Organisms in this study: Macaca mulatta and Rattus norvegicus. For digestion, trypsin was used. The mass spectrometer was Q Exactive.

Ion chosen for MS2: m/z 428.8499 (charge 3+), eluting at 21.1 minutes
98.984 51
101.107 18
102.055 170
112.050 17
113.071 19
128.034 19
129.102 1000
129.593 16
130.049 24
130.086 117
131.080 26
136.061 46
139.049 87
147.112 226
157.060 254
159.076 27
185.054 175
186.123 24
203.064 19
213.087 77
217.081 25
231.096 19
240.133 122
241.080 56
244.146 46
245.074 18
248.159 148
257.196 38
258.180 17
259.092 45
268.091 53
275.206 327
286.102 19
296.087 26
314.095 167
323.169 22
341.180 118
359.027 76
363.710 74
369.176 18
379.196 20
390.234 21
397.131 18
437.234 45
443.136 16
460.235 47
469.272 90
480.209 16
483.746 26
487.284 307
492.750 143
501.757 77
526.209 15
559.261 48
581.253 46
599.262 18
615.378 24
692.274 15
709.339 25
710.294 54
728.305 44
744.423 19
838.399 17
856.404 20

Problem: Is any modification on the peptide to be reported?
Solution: Yes. Modification(s): phosphorylation on S1.

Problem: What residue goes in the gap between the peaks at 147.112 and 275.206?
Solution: Difference 128.094, in line with lysine (K) (residue mass 128.095).

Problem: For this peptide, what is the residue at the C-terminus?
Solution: Lysine, K.

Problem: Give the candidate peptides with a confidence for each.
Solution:
  S(ph)DEEEKPDKK [0.99]

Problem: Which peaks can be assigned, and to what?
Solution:
101.107 → imm. K
102.055 → imm. E
129.102 → y1-H2O
129.593 → y2-NH3(2+)
130.086 → y1-NH3
147.112 → y1
185.054 → b2-H3PO4
244.146 → y4(2+)
257.196 → y2-H2O
258.180 → y2-NH3
275.206 → y2
314.095 → b3-H3PO4
341.180 → internal KPD
363.710 → y6-H2O(2+)
390.234 → y3
437.234 → y7(2+)
443.136 → b4-H3PO4
469.272 → y4-H2O
487.284 → y4
492.750 → y8-H2O(2+)
501.757 → y8(2+)
615.378 → y5
744.423 → y6

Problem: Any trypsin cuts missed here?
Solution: 1, on the C-terminal side of K9.